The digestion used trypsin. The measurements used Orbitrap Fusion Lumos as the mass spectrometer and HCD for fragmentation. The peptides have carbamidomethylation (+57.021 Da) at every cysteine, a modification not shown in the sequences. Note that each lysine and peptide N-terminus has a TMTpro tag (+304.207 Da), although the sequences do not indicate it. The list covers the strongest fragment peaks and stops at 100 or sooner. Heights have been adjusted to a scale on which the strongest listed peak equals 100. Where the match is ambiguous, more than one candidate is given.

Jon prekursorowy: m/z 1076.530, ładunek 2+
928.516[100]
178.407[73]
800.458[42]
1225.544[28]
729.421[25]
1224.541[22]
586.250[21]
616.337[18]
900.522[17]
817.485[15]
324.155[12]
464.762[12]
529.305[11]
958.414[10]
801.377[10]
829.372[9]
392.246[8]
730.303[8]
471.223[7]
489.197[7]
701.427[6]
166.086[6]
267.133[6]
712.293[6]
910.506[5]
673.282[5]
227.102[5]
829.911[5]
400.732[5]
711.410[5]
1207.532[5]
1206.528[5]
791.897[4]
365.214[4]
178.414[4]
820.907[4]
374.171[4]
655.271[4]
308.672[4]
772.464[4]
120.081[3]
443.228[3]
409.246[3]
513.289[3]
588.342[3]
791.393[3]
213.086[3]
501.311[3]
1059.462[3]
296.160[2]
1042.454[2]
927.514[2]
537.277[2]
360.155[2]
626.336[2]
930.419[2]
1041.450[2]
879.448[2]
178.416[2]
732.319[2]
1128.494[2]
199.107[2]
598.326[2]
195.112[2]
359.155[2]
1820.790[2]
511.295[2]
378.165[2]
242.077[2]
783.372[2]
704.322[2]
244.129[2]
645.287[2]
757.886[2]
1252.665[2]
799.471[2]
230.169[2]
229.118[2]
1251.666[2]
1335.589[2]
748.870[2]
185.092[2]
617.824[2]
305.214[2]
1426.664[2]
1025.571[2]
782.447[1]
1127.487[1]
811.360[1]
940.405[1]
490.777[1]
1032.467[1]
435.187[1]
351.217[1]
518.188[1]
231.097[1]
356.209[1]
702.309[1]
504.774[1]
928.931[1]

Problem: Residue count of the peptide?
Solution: 17 residues long.

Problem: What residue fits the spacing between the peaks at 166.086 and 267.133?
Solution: The step is 101.047; threonine (T) has residue mass 101.048 and matches it.

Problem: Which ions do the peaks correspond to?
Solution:
166.086  y1 +F
267.133  y2 +T
1127.487  y10
1224.541  y11 +P
392.246  b1 +S
529.305  b2 +H
616.337  b3 +S
729.421  b4 +L
800.458  b5 +A
928.516  b6 +Q
1025.571  b7 +P
1251.666  b9 +PE
626.336  b9^2
378.165  y3-H2O
1206.528  y11-H2O
511.295  b2-H2O
598.326  b3-H2O
711.410  b4-H2O
782.447  b5-H2O
910.506  b6-H2O
617.824  b9-NH3^2
748.870  b11-NH3^2
791.897  b12-H2O^2
501.311  a2
588.342  a3
701.427  a4
772.464  a5
900.522  a6
195.112  int. PP
199.107  int. PE-CO
213.086  int. ET-H2O
227.102  int. PE
229.118  int. VE
231.097  int. ET
244.129  int. SGV
324.155  int. PPE
359.155  int. DSGV
374.171  int. PEF
471.223  int. PPEF
489.197  int. PEFD
586.250  int. PPEFD
673.282  int. PPEFDS
120.081  Imm-F
305.214  intact tag
1207.532  y11-H2O 13C
1225.544  y11 13C
1252.665  b9 13C

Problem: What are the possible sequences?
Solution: SHSLAQPPEFDSGVETF
Reliability: 0.99
Not ruled out: n/a